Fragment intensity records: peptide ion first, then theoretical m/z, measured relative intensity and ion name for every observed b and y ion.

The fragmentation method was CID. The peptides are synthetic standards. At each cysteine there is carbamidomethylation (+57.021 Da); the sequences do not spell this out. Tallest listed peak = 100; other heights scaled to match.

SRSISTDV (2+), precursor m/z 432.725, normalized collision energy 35
222.632 1 b4++
233.113 26 y2
244.140 6 b2
266.148 1 b5++
316.672 1 b6++
331.172 1 b3
334.161 13 y3
374.185 52 b7++
389.209 1 y7++
421.193 23 y4
444.257 33 b4
531.289 19 b5
534.277 1 y5
621.309 7 y6
632.336 40 b6
747.363 100 b7
777.410 1 y7

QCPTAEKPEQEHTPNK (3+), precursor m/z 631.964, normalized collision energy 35
230.132 1 y4++
261.156 1 y2
289.096 7 b2
298.661 1 y5++
358.208 3 y3
386.149 1 b3
408.189 1 b7++
427.212 1 y7++
459.256 3 y4
487.197 1 b4
491.733 1 y8++
521.237 1 b9++
540.259 9 y9++
558.234 1 b5
585.266 1 b10++
596.315 3 y5
604.307 11 y10++
649.788 1 b11++
668.828 10 y11++
687.277 1 b6
704.347 10 y12++
718.317 1 b12++
725.358 1 y6
754.871 5 y13++
768.841 1 b13++
803.397 100 y14++
815.372 1 b7
817.367 1 b14++
853.416 1 y7
874.389 3 b15++
982.459 1 y8
1041.467 1 b9
1079.512 2 y9
1207.607 1 y10

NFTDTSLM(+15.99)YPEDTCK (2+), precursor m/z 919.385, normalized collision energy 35
262.119 2 b2
307.143 3 y2
363.166 2 b3
408.191 8 y3
456.692 1 y7++
478.193 3 b4
523.218 9 y4
530.210 1 y8++
579.241 5 b5
586.752 1 y9++
630.268 2 y10++
652.261 5 y5
666.273 4 b6
680.792 1 y11++
738.305 1 y12++
749.313 100 y6
779.357 16 b7
788.829 19 y13++
862.363 8 y14++
912.377 25 y7
926.392 2 b8
1059.412 42 y8
1089.456 28 b9
1172.496 20 y9
1186.509 1 b10
1259.528 25 y10
1315.551 4 b11
1360.576 14 y11
1430.578 6 b12
1475.603 14 y12
1531.626 2 b13
1576.651 10 y13
1691.656 2 b14

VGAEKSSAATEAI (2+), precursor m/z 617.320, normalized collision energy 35
203.139 6 y2
228.134 1 b3
286.656 1 b6++
330.172 2 b7++
332.182 1 y3
357.177 12 b4
365.690 1 b8++
401.209 1 b9++
433.229 11 y4
439.235 1 y9++
485.272 13 b5
504.266 25 y5
516.254 41 b11++
539.275 15 y11++
551.772 100 b12++
567.786 7 y12++
572.304 12 b6
575.304 8 y6
659.336 6 b7
662.336 2 y7
730.373 13 b8
749.368 9 y8
801.410 17 b9
877.463 7 y9
902.458 12 b10
1006.505 3 y10
1031.500 16 b11
1077.542 3 y11
1102.537 5 b12
1134.564 3 y12